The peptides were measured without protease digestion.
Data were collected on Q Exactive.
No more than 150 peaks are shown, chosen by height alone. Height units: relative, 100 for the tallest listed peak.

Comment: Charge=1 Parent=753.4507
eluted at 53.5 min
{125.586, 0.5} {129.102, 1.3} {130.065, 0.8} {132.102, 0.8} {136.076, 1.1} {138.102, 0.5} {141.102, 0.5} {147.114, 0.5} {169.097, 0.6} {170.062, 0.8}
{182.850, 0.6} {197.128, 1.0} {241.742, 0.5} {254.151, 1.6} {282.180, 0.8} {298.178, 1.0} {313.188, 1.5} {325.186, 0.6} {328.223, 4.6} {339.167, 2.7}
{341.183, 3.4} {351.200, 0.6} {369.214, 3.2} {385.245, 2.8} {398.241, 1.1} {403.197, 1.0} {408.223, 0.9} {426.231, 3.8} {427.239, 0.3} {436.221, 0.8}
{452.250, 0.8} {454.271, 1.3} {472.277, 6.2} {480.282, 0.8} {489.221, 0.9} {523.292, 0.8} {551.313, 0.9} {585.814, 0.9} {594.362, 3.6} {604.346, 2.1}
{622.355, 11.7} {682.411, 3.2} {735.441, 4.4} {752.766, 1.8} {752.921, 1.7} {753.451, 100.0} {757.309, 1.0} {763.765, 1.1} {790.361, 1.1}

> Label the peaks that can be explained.
132.102 y1, 141.102 a2, 169.097 b2, 197.128 internal PV, 254.151 internal GPV, 282.180 b3, 298.178 internal PLS, 328.223 y3, 341.183 internal SGPV, 351.200 b4-H2O, 369.214 b4, 385.245 y4, 398.241 a5, 408.223 b5-H2O, 426.231 b5, 452.250 internal PLSGP, 454.271 y5-H2O, 472.277 y5, 523.292 b6, 594.362 a7, 604.346 b7-H2O, 622.355 b7, 682.411 y7, 735.441 prec-H2O, 753.451 prec

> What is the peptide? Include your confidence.
APLSGPVL
Confidence: confident, 99%

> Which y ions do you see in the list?
y1, y3, y4, y5 and y7.

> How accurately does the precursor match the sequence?
+0.2 ppm, based on a calculated m/z of 753.4505.

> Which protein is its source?
Glutathione hydrolase 1 proenzyme (GGT1, P19440), residues 279 to 286.